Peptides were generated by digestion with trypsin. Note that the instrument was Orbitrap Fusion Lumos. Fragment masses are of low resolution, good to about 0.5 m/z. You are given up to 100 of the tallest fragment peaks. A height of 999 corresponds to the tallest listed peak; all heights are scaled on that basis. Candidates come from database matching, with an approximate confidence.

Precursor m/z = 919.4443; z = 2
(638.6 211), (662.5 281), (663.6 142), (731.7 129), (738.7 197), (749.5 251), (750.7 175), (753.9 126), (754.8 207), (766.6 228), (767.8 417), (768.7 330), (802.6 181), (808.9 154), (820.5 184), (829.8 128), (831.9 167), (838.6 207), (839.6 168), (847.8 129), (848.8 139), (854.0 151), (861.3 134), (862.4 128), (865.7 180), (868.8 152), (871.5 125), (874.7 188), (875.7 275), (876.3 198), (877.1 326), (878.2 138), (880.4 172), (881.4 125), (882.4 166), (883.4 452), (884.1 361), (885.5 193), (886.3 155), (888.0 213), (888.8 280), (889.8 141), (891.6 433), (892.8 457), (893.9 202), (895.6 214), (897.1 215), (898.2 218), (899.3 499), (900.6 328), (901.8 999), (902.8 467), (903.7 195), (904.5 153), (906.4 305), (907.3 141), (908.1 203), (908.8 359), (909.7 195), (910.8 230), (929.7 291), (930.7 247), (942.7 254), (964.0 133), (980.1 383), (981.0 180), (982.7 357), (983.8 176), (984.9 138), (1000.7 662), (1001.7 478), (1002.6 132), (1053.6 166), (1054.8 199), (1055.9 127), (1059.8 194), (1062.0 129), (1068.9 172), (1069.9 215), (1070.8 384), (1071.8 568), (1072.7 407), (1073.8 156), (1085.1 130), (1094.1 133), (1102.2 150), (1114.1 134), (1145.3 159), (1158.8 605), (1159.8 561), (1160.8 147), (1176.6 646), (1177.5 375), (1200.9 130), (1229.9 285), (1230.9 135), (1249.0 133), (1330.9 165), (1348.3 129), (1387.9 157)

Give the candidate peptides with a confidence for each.
GFVFGTASAAYQYEGAAK, secure

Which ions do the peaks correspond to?
y6 at 638.6, y7 at 766.6, y8 at 929.7, y9 at 1000.7, y10 at 1071.8, y11 at 1158.8, y12 at 1229.9, y13 at 1330.9, y14 at 1387.9, b9 at 838.6, b7-H2O at 662.5, b8-H2O or y7-NH3 at 749.5, p-H2O++ at 910.8, b7-H2O isotope at 663.6, y9 isotope at 1001.7, y11 isotope at 1159.8, y12 isotope at 1230.9

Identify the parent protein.
Beta-glucosidase (SELMODRAFT_153534, D8S8X6), residues 34 to 51; number of other genes with the same peptide: 1.

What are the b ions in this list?
b9.